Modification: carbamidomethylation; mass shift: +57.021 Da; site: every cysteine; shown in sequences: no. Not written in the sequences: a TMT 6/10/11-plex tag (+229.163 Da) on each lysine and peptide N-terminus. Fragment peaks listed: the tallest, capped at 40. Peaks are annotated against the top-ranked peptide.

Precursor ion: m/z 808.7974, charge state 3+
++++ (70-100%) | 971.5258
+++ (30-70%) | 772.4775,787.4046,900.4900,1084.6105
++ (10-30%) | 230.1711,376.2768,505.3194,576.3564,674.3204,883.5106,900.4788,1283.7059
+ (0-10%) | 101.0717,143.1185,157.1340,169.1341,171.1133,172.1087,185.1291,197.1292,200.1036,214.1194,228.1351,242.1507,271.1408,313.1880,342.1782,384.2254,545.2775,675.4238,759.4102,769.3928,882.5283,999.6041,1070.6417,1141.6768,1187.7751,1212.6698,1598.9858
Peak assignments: y1 (376.2768); y2 (505.3194); y3 (576.3564); y4 (675.4238); y5 (772.4775); y7 (999.6041); y8 (1070.6417); y9 (1141.6768); b3 (545.2775); b4 (674.3204); b5 (787.4046); b6 (900.4900); b7 (971.5258); b8 (1084.6105); b9 (1212.6698); b10 (1283.7059); y6-18 (882.5283); y6-17 (883.5106); b5-18 (769.3928); a5 (759.4102); int. AV-28 (143.1185); int. LA-28 (157.1340); int. PV-28 (169.1341); int. AV (171.1133); int. QA-28 (172.1087); int. LA (185.1291); int. PV (197.1292); int. QA (200.1036); int. AAA (214.1194); int. VQ (228.1351); int. IQ (242.1507); int. QAA (271.1408); int. AIQ (313.1880); int. QAAA (342.1782); int. AIQA (384.2254); imm. Q (101.0717); tag ion (230.1711)
Best candidate: DAQ[Deamidated]ELLAIQAAAVQPVAEK
ID confidence: 95%
Next best: nothing close
Mods: deamidation on Q3
Chemical formula: C102[13C]8H184N24[15N]2O34
Calculated monoisotopic mass: 2423.3677 Da
Mass error: +1.1 ppm
Intensity explained: 95%
Bonds covered: 15 of 18
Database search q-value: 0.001
From protein: Phasin (phaP1, Q0KBV4)
Position in protein: 60-78
Precursor neutral mass: 2423.370 Da

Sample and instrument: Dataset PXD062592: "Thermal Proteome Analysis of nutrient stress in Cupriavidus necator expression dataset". The sample analysed here came from Cupriavidus necator H16. Sample conditions: strain: H16; material: cells. For digestion, trypsin was used. Instrument: Q Exactive. Fragment peaks have been charge-reduced to 1+ wherever their charge could be determined.